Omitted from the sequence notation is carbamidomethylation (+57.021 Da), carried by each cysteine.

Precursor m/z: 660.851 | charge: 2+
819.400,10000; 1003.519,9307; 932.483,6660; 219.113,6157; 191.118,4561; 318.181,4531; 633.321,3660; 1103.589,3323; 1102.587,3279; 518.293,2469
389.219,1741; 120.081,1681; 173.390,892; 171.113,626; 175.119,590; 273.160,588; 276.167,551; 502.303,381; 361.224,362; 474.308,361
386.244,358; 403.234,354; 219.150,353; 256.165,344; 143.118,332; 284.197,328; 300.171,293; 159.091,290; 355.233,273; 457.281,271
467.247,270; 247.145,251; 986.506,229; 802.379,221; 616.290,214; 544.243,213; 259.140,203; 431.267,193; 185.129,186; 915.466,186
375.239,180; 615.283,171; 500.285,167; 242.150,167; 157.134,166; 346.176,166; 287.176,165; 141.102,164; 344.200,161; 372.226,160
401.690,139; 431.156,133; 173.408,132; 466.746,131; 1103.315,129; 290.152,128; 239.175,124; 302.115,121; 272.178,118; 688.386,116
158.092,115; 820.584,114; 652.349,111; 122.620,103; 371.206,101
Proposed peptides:
1. AFVALWDELTR, probability 99%
Mods: none
Formula: C62H93N15O17
Theoretical neutral mass: 1319.6874 Da
From protein: Methylmalonyl-CoA mutase (scpA2, A0A0D8FXC8)
Precursor neutral mass: 1319.687 Da
Residues the ladder does not order: A1-F2, E8-L9
Fragment ions: 819.400 y6, 1003.519 y8, 932.483 y7, 219.113 b2, 191.118 a2, 318.181 b3, 633.321 y5, 1103.589 y9 13C, 1102.587 y9, 518.293 y4, 389.219 b4, 120.081 imm. F, 171.113 VA internal, 175.119 y1, 276.167 y2, 502.303 b5, 361.224 a4, 474.308 a5, 219.150 FV-CO internal, 143.118 VA-CO internal, 284.197 VAL internal, 300.171 b3-H2O, 159.091 imm. W, 247.145 FV internal, 802.379 y6-NH3, 616.290 y5-NH3, 544.243 LWDE internal, 259.140 y2-NH3, 431.267 FVAL internal, 185.129 AL internal, 500.285 y4-H2O, 157.134 AL-CO internal, 372.226 y3-NH3, 401.690 y6-NH3(2+), 431.156 WDE internal, 466.746 y7(2+), 302.115 WD internal, 688.386 b6, 158.092 y1-NH3, 371.206 b4-H2O

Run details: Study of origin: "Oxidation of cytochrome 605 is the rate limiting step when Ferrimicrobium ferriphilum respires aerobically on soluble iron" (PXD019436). Material from Ferrimicrobium acidiphilum DSM 19497 was analysed. Proteins were proteolysed with trypsin. Tandem mass spectra were obtained on Orbitrap Fusion by means of HCD fragmentation.